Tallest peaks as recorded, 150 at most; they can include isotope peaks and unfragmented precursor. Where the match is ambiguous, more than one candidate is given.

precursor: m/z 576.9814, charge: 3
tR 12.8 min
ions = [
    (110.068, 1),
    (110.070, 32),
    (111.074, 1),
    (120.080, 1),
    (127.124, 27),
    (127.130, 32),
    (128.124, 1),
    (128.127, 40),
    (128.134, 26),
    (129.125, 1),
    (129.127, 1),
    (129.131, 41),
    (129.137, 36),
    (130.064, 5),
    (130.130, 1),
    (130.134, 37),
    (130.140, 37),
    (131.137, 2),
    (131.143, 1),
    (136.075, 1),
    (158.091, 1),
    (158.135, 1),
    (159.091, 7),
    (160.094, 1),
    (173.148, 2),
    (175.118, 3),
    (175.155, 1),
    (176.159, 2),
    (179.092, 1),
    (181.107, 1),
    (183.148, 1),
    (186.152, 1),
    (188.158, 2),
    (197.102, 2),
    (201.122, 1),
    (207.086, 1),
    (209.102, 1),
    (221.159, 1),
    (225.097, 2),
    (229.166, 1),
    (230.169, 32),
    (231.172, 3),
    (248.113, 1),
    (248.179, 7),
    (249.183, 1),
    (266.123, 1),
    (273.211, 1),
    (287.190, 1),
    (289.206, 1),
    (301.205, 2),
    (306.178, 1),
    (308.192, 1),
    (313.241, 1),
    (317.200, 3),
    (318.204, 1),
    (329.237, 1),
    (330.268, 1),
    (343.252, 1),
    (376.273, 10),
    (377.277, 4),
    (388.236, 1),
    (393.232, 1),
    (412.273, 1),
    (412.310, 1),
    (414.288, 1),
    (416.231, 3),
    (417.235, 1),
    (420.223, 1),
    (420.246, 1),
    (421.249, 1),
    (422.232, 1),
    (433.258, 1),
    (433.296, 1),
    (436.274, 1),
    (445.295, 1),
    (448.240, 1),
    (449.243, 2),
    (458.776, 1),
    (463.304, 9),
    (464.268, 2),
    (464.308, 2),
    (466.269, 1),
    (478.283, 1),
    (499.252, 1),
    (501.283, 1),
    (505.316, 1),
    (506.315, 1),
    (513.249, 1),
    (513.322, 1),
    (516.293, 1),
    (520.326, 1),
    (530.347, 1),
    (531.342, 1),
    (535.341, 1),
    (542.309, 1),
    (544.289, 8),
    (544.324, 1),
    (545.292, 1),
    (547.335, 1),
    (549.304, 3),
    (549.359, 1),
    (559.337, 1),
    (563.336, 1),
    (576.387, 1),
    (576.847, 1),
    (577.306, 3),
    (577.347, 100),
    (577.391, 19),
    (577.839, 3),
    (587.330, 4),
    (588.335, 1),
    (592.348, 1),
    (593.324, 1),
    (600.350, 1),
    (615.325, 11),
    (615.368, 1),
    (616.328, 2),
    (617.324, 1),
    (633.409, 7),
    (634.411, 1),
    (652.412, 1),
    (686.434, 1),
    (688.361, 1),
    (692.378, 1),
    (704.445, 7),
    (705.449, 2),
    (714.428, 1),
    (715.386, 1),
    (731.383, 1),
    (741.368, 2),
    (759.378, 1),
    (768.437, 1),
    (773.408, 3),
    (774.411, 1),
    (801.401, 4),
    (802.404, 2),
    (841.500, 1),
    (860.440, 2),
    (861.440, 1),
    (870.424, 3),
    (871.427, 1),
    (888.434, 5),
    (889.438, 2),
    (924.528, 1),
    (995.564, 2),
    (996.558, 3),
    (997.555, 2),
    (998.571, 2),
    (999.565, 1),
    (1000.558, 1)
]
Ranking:
#1 [TMT6plex]-GEQAWSHAGISK[TMT6plex] | near certain
Mods: a TMT 6/10/11-plex tag on the N-terminus and a TMT 6/10/11-plex tag on K12
Chemical formula: C71[13C]8H123N19[15N]2O22
Mass error: -7.9 ppm
Bond coverage: 10 of 11
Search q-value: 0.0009
Measured neutral mass: 1727.922 Da
Residues whose order the peaks leave open: G9-I10
Identified fragments: reporter = 129.131 | reporter = 128.127 | reporter = 130.140 | reporter = 130.134 | reporter = 129.137 | tag ion = 230.169 | immonium H = 110.070 | reporter = 127.130 | reporter = 127.124 | reporter = 128.134 | b(4) = 615.325 | y(1) = 376.273 | y(2) = 463.304 | b(3) = 544.289 | y(4) = 633.409 | y(5) = 704.445 | immonium W = 159.091 | b(6) = 888.434 | b(5) = 801.401 | y(1) isotope = 377.277 | a(4) = 587.330 | a(5) = 773.408 | b(2) = 416.231 | tag ion isotope = 231.172 | b(6)-H2O = 870.424 | b(6) isotope = 889.438 | b(4) isotope = 616.328 | reporter = 131.137 | SH internal = 225.097 | y(5) isotope = 705.449 | SH-CO internal = 197.102 | b(5) isotope = 802.404 | a(6) = 860.440 | y(2) isotope = 464.308 | HA internal = 209.102 | y(4) isotope = 634.411 | b(3) isotope = 545.292 | reporter = 131.143 | HA-CO internal = 181.107 | b(6)-H2O isotope = 871.427 | a(3) = 516.293 | a(5) isotope = 774.411 | SH-H2O internal = 207.086 | b(1) = 287.190 | a(2) = 388.236 | immonium H isotope = 111.074 | a(4) isotope = 588.335 | b(7) 2+ = 513.249 | y(6) = 841.500 | immonium W isotope = 160.094 | reporter = 128.124 | HAG internal = 266.123 | b(2) isotope = 417.235 | y(5)-H2O = 686.434 | y(9) 2+ = 593.324 | reporter = 130.130 | y(2)-H2O = 445.295 | a(6) isotope = 861.440 | IS internal = 201.122 | reporter = 129.127 | reporter = 129.125

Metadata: Digestion protease: trypsin. Dissociation method: HCD.